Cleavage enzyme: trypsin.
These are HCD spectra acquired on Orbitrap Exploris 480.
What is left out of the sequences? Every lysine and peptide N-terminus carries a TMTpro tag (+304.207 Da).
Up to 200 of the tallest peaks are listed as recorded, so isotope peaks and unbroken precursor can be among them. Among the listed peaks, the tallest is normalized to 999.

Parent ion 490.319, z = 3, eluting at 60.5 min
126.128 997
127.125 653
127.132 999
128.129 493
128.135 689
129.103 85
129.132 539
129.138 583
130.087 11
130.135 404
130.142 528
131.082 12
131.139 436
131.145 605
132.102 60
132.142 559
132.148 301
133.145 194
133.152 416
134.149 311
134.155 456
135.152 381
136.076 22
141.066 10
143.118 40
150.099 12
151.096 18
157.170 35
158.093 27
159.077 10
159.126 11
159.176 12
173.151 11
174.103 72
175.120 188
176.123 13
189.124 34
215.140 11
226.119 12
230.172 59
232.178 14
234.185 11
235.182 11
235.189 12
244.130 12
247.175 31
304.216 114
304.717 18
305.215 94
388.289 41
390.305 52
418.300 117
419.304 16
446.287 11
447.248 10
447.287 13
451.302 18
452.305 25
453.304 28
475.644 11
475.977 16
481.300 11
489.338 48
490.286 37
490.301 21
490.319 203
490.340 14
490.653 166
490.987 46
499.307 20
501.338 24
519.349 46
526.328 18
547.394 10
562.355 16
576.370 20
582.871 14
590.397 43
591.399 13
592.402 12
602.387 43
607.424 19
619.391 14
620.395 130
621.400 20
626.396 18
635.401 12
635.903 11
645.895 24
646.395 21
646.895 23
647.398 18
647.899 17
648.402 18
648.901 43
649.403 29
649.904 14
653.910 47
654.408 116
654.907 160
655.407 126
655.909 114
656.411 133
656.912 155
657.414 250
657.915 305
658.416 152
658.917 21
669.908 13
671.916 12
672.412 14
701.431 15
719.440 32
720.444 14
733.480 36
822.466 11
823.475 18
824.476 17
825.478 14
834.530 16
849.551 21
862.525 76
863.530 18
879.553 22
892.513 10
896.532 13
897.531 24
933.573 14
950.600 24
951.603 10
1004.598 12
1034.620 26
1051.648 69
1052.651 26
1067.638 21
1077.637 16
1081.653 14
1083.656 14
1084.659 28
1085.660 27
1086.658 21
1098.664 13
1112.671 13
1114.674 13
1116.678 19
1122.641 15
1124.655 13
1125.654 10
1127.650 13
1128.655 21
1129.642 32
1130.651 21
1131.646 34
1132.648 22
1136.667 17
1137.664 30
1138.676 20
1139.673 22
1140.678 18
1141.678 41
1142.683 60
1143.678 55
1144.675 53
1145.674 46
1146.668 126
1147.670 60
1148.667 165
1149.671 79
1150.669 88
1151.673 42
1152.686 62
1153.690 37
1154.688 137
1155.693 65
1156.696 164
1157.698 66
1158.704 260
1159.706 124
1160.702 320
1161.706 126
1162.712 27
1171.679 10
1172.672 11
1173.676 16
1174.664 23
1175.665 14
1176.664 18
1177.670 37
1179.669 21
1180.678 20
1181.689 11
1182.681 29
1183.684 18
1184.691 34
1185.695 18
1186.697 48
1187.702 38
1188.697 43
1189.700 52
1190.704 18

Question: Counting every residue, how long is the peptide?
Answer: 7 residues.

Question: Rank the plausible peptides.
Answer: ITTLEKR [0.90]; alternatively LTTIEKR [0.05]

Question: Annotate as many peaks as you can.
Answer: 175.120 y1, 607.424 y2, 304.216 y2++, 849.551 y4, 950.600 y5, 1051.648 y6, 526.328 y6++, 418.300 b1, 519.349 b2, 620.395 b3, 733.480 b4, 862.525 b5, 158.093 y1-NH3, 590.397 y2-NH3, 719.440 y3-NH3, 933.573 y5-NH3, 1034.620 y6-NH3, 501.338 b2-H2O, 602.387 b3-H2O, 390.305 a1, 834.530 a5, 490.319 precursor+++, 305.215 cleaved tag, 126.128 reporter ion, 127.125 reporter ion, 127.132 reporter ion, 128.129 reporter ion, 128.135 reporter ion, 129.132 reporter ion, 129.138 reporter ion, 130.135 reporter ion, 130.142 reporter ion, 131.139 reporter ion, 131.145 reporter ion, 132.142 reporter ion, 132.148 reporter ion, 133.145 reporter ion, 133.152 reporter ion, 134.149 reporter ion, 134.155 reporter ion, 135.152 reporter ion, 176.123 y1 isotope, 304.717 y2++ isotope, 419.304 b1 isotope, 490.653 precursor+++ isotope, 490.987 precursor+++ 2nd isotope, 591.399 y2-NH3 isotope, 621.400 b3 isotope, 720.444 y3-NH3 isotope, 863.530 b5 isotope, 951.603 y5 isotope, 1052.651 y6 isotope